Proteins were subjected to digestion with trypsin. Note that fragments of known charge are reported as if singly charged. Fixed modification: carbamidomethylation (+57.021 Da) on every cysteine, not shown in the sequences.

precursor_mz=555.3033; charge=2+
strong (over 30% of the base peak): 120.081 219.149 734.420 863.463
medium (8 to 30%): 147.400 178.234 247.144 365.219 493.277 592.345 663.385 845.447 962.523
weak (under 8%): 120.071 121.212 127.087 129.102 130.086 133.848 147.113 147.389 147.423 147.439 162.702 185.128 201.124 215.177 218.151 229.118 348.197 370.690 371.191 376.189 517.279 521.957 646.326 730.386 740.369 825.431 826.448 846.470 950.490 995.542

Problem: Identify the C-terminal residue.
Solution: Lysine (K)

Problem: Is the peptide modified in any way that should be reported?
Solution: The answer is no.

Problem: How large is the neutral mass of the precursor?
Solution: In daltons, 1108.592, from (m/z − 1.00728) × 2.

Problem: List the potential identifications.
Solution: {"FVEAAVQFAK": "99%"}

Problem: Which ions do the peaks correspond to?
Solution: 147.113 -> y1 | 218.151 -> y2 | 365.219 -> y3 | 493.277 -> y4 | 592.345 -> y5 | 663.385 -> y6 | 734.420 -> y7 | 863.463 -> y8 | 962.523 -> y9 | 247.144 -> b2 | 376.189 -> b3 | 129.102 -> y1-18 | 130.086 -> y1-17 | 201.124 -> y2-17 | 845.447 -> y8-18 | 219.149 -> a2 | 229.118 -> int VE | 371.191 -> int VEAA | 120.081 -> immonium F

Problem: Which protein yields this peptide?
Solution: Retinal dehydrogenase 1-like (LOC113500921, A0A7E5WB64, Trichoplusia ni), residues 305 to 314.

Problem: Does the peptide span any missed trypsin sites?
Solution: Missed sites: 0.

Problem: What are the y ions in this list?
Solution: y1, y2, y3, y4, y5, y6, y7, y8 and y9.